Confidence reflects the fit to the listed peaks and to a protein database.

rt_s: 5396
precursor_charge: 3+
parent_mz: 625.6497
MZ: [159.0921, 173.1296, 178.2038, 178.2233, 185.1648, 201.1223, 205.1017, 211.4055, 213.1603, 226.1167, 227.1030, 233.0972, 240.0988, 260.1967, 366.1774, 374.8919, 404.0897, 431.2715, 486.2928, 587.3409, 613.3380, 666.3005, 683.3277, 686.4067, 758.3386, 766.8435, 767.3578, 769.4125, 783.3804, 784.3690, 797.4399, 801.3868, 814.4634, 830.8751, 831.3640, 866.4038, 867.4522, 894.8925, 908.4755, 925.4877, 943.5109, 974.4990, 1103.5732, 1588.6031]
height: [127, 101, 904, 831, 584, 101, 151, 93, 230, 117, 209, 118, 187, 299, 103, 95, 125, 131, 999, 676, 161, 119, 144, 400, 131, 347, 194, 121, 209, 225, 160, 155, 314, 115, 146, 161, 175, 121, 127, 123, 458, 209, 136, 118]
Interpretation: VIGNMGQTMEQVTPELK
Match probability: 99%
Elemental formula: C79H135N21O27S2
Calculated mass: 1873.9278 Da
Error: -0.3 ppm
Share of listed intensity explained: 51%
Bond coverage: 8 of 16
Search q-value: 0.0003
Precursor neutral mass: 1873.927 Da
Residues whose order the peaks leave open: V1-I2, G3-T8, P14-E15, L16-K17
Ions assigned: 260.1967 y2, 486.2928 y4, 587.3409 y5, 686.4067 y6, 814.4634 y7, 943.5109 y8, 213.1603 b2, 801.3868 b8, 797.4399 y7-17, 925.4877 y8-18, 783.3804 b8-18, 784.3690 b8-17, 185.1648 a2, 173.1296 int VT-28, 201.1223 int VT, 205.1017 int TM-28, 227.1030 int PE, 233.0972 int TM

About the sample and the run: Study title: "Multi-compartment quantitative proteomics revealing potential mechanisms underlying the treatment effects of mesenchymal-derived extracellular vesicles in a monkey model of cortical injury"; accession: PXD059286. Sample species: Macaca mulatta. Conditions of this sample: material: depleted plasma; health: cortical injury of primary motor cortex; time: 14 days after injury (before second infusion). Proteins were cut into peptides with trypsin. Fragmentation was carried out by HCD, with Orbitrap Fusion Lumos as the instrument.